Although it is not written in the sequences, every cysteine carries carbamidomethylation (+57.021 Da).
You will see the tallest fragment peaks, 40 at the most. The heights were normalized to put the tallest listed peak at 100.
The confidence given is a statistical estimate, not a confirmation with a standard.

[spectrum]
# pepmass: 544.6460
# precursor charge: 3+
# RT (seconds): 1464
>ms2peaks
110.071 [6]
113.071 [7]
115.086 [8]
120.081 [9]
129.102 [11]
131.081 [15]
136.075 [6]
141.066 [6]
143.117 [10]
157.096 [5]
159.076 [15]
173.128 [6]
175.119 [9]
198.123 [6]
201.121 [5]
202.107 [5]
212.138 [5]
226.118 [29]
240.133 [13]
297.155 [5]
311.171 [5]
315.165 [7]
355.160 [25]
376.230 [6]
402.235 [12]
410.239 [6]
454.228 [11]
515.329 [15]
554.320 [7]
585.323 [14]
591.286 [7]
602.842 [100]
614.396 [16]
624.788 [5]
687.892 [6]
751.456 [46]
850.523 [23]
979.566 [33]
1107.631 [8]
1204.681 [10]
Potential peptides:
  GTVGLPQEVHVLNLR | firm, 99%
Modified residues: none
Chemical formula: C72H122N22O21
Matched intensity: 84%
Observed mass: 1630.916 Da
Order taken from the database: G1-T2, L12-L14
Peak identities: 110.07 (imm(H)), 129.10 (int VG-CO), 131.08 (a2), 141.07 (b2-H2O), 157.10 (int VG), 159.08 (b2), 173.13 (int TV-CO), 175.12 (y1), 198.12 (int PQ-CO), 201.12 (int TV), 226.12 (int PQ), 240.13 (b3-H2O), 297.16 (b4-H2O), 315.17 (b4), 355.16 (int PQE), 376.23 (y6++), 410.24 (b5-H2O), 454.23 (int PQEV), 515.33 (y4), 554.32 (y9++), 591.29 (int PQEVH), 602.84 (y10++), 614.40 (y5), 687.89 (y12++), 751.46 (y6), 850.52 (y7), 979.57 (y8), 1107.63 (y9), 1204.68 (y10)

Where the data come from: Proteolysis was carried out with trypsin. The data come from Orbitrap Exploris 480.